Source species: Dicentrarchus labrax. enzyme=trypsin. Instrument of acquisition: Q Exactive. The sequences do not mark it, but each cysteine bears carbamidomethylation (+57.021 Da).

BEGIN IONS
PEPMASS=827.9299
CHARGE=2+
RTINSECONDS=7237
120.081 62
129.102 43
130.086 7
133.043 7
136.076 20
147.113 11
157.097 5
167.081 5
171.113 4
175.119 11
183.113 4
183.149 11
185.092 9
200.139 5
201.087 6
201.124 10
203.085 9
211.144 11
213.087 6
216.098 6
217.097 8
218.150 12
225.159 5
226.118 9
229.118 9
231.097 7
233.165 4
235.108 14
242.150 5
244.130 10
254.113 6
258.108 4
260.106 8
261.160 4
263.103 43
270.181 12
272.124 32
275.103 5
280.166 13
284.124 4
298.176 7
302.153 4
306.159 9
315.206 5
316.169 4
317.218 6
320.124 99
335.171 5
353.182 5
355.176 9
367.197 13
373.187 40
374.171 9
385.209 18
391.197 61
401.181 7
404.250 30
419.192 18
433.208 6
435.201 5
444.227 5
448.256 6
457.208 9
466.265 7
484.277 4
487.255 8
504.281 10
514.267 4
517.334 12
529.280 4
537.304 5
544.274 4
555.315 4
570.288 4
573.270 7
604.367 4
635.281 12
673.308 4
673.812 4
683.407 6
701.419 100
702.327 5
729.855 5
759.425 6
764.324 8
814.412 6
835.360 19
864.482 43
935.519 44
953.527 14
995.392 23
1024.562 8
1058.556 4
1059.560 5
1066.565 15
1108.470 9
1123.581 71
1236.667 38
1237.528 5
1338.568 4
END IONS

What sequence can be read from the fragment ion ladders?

Since the precursor at m/z 827.9299 has charge 2+, its neutral mass is 1653.845 Da.

Reading the y ions from the C-terminus, with water plus a proton (19.018) as the start:
y1 147.113: +128.095 = K
y2 218.150: +71.037 = A
y3 317.218: +99.068 = V
y4 404.250: +87.032 = S
y5 517.334: +113.084 = L/I
y6 604.367: +87.033 = S
y7 701.419: +97.052 = P
y8 864.482: +163.063 = Y
y9 935.519: +71.037 = A
y10 1066.565: +131.046 = M
y11 1123.581: +57.016 = G
y12 1236.667: +113.086 = L/I
What remains between the final y ion and the whole peptide (MH+)? 418.19 = residues left unassigned

The b series goes from the N-terminus, and its starting value is a proton (1.007):
b2 263.103: +262.096 = a mass that would fit D + F, or M + M
b3 320.124: +57.021 = G
b4 419.192: +99.068 = V

The steps fix <gap 262.096>GVLGMAYPSLSVAK, where a mass stands for residues that they leave open. Read L as L or I.

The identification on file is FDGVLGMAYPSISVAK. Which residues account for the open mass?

FD weighs 262.095, for the gap of 262.096.
Total: 1653.844 Da calculated, 1653.845 Da from the precursor.

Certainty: 0.99
Fragment assignments: immonium F 120.081, y1-H2O 129.102, y1-NH3 130.086, immonium Y 136.076, y1 147.113, int(GV) 157.097, int(PS-H2O) 167.081, int(LG) 171.113, int(PS) 185.092, y2-H2O 200.139, y2-NH3 201.124, int(MA) 203.085, y2 218.150, a2 235.108, int(GMA) 260.106, b2 263.103, int(GVL) 270.181, int(DGV) 272.124, int(PSI-H2O) 280.166, int(PSI) 298.176, int(LGM) 302.153, y3 317.218, b3 320.124, int(DGVL) 385.209, a4 391.197, b4-H2O 401.181, y4 404.250, b4 419.192, int(PSISV) 484.277, b5-H2O 514.267, y5 517.334, int(PSISVA) 555.315, y6 604.367, y7-H2O 683.407, y7 701.419, b7-H2O 702.327, y8 864.482, y9 935.519, y10 1066.565, y11 1123.581, y12 1236.667